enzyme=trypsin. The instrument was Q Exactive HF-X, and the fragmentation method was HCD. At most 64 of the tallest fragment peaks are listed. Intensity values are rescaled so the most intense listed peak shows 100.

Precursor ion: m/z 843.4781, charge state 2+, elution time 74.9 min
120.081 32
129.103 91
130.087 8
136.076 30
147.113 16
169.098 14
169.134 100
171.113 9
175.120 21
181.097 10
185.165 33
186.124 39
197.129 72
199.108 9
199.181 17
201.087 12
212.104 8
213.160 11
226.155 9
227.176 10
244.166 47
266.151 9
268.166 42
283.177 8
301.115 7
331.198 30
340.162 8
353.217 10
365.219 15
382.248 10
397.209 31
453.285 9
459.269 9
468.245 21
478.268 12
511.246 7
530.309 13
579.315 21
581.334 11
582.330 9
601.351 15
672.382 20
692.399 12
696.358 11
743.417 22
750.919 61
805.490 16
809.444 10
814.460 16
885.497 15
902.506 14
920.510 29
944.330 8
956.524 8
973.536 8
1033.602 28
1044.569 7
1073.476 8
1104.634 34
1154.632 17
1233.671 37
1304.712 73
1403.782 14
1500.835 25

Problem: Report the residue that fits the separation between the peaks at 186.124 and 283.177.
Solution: The interval measures 97.053 and matches proline (P), residue mass 97.053.

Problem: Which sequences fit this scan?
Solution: GKPVAEAIDLLTFSPK
Assignment confidence: 0.99
Alternative assignments: nothing close

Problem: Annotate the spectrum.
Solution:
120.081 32 immonium F
129.103 91 y1-H2O
130.087 8 y1-NH3
136.076 30 unknown
147.113 16 y1
169.098 14 b2-NH3
169.134 100 internal PV-CO
171.113 9 internal VA
175.120 21 unknown
181.097 10 unknown
185.165 33 unknown
186.124 39 b2
197.129 72 internal PV
199.108 9 unknown
199.181 17 internal LL-CO
201.087 12 internal AE
212.104 8 unknown
213.160 11 unknown
226.155 9 y2-H2O
227.176 10 internal LL
244.166 47 y2
266.151 9 b3-NH3
268.166 42 internal PVA
283.177 8 b3
301.115 7 unknown
331.198 30 y3
340.162 8 unknown
353.217 10 unknown
365.219 15 b4-NH3
382.248 10 b4
397.209 31 internal PVAE
453.285 9 b5
459.269 9 unknown
468.245 21 internal PVAEA
478.268 12 y4
511.246 7 unknown
530.309 13 unknown
579.315 21 y5
581.334 11 internal PVAEAI
582.330 9 b6
601.351 15 unknown
672.382 20 unknown
692.399 12 y6
696.358 11 unknown
743.417 22 unknown
750.919 61 y14 2+
805.490 16 y7
809.444 10 unknown
814.460 16 unknown
885.497 15 unknown
902.506 14 y8-H2O
920.510 29 y8
944.330 8 unknown
956.524 8 unknown
973.536 8 unknown
1033.602 28 y9
1044.569 7 unknown
1073.476 8 unknown
1104.634 34 y10
1154.632 17 unknown
1233.671 37 y11
1304.712 73 y12
1403.782 14 y13
1500.835 25 y14
Probable second peptide in the scan: AGGDPIM(ox)GMGGIQSSPTAAAAAAAAAAAR (3+, m/z 843.75): y1 175.12, b4 301.12, y5 459.27, y6 530.31, y8 672.38, y9 743.42, y10 814.46, y11 885.50, y12 956.52, b12 1073.48, y14 1154.63